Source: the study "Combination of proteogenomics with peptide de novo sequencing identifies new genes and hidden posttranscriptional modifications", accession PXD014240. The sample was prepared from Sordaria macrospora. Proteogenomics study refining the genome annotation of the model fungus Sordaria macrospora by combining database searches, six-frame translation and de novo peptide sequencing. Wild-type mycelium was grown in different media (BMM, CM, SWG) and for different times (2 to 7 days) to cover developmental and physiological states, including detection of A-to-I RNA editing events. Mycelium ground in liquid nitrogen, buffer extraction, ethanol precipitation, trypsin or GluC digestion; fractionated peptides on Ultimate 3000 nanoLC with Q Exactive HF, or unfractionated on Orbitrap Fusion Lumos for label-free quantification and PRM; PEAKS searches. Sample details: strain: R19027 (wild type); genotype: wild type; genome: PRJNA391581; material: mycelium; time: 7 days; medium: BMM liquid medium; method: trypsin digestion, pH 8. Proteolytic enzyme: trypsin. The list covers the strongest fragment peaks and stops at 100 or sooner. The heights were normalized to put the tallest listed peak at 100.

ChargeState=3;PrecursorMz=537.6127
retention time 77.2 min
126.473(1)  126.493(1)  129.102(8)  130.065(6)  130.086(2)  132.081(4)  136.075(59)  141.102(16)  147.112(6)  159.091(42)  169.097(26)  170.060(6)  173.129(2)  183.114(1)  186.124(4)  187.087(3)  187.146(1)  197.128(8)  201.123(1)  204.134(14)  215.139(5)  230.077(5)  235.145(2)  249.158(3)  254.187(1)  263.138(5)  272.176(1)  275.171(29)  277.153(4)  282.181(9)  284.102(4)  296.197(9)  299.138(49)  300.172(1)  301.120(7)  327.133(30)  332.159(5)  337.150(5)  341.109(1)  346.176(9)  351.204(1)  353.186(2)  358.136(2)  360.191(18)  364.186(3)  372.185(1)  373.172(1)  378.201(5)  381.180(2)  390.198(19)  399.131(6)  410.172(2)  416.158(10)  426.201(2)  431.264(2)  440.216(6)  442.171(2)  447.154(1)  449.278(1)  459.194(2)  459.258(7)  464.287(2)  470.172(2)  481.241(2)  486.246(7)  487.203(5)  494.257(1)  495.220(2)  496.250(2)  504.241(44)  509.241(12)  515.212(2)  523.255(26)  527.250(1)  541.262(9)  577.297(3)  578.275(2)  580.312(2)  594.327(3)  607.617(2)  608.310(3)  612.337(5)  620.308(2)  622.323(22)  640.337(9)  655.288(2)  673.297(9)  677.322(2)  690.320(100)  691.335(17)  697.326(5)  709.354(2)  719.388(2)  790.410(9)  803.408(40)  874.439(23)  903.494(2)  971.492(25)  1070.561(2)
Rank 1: YYLTVPAIWNDAGK [99%]
Monoisotopic mass: 1609.8140 Da
Matched intensity: 82%
Bond coverage: 12 of 13
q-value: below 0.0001
Neutral mass: 1609.816 Da
Order taken from the database: none
Matched peaks:
| m/z | ion |
|---|---|
| 147.112 | y1 +K |
| 204.134 | y2 +G |
| 275.171 | y3 +A |
| 390.198 | y4 +D |
| 504.241 | y5 +N |
| 690.320 | y6 +W |
| 803.408 | y7 +I |
| 874.439 | y8 +A |
| 971.492 | y9 +P |
| 486.246 | y9²⁺ |
| 1070.561 | y10 +V |
| 327.133 | b2 +YY |
| 440.216 | b3 +L |
| 541.262 | b4 +T |
| 640.337 | b5 +V |
| 129.102 | y1-H2O |
| 130.086 | y1-NH3 |
| 186.124 | y2-H2O |
| 372.185 | y4-H2O |
| 373.172 | y4-NH3 |
| 187.087 | y4-NH3²⁺ |
| 673.297 | y6-NH3 |
| 337.150 | y6-NH3²⁺ |
| 577.297 | y11-H2O²⁺ |
| 523.255 | b4-H2O |
| 622.323 | b5-H2O |
| 790.410 | b7-H2O |
| 903.494 | b8-H2O |
| 299.138 | a2 |
| 612.337 | a5 |
| 141.102 | int(PA-CO) |
| 169.097 | int(PA) |
| 173.129 | int(TV-CO) |
| 183.114 | int(TV-H2O) |
| 187.146 | int(LT-CO) |
| 197.128 | int(VP) |
| 201.123 | int(TV) |
| 215.139 | int(LT) |
| 230.077 | int(ND) |
| 249.158 | int(YL-CO) |
| 272.176 | int(IW-CO) |
| 277.153 | int(YL) |
| 282.181 | int(PAI) |
| 300.172 | int(IW) |
| 358.136 | int(NDAG) |
| 360.191 | int(YLT-H2O) |
| 378.201 | int(YLT) |
| 416.158 | int(WND) |
| 697.326 | int(PAIWND) |
| 136.075 | Y immonium |
| 159.091 | W immonium |